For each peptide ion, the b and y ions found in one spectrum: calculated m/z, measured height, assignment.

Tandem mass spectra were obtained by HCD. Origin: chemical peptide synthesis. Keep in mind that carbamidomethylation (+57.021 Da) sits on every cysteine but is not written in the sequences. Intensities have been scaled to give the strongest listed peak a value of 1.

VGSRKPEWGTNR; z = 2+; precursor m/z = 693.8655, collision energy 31
175.119(0.517) y1
400.230(0.515) b4
494.254(0.097) y8^2
528.325(0.331) b5
549.788(0.096) b10^2
572.305(0.105) y9^2
615.821(0.128) y10^2
633.310(0.951) y5
644.331(0.146) y11^2
754.421(0.811) b7
859.406(1.000) y7
987.501(0.573) y8
1212.612(0.304) b11
1230.634(0.222) y10

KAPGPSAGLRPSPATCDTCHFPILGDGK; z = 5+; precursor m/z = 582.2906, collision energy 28
147.113(0.256) y1
200.139(0.172) b2
204.134(0.627) y2
319.161(0.121) y3
350.205(0.143) y7^2
354.214(0.315) b4
376.183(0.430) y4
463.593(0.057) b15^3
468.275(0.072) b10^2
489.267(0.633) y5
492.269(0.148) y9^2
538.298(0.141) b6
540.910(0.053) y14^3
555.279(0.055) b17^3
560.317(0.819) b12^2
572.284(0.127) y10^2
602.351(0.132) y6
609.336(0.060) b7
622.808(0.338) y11^2
644.362(0.633) b14^2
666.357(0.129) b8
680.322(0.554) y12^2
687.991(0.137) b20^3
694.886(0.272) b15^2
699.404(1.000) y7
737.014(0.137) b21^3
760.337(0.620) y13^2
767.037(0.115) y21^3
790.716(0.139) y22^3
810.861(0.455) y14^2
819.727(0.077) y23^3
832.415(0.074) b17^2
846.472(0.165) y8
983.531(0.060) y9

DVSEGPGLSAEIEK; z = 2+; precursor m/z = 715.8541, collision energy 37
147.113(0.226) y1
215.103(1.000) b2
276.155(0.320) y2
302.135(0.242) b3
389.239(0.298) y3
431.177(0.019) b4
472.258(0.353) y9^2
488.199(0.031) b5
500.769(0.054) y10^2
518.282(0.263) y4
589.319(0.299) y5
642.273(0.007) b7
658.341(0.040) y13^2
676.351(0.738) y6
755.357(0.006) b8
789.435(0.163) y7
846.457(0.313) y8
943.509(0.463) y9
1000.531(0.481) y10
1129.573(0.060) y11
1216.606(0.118) y12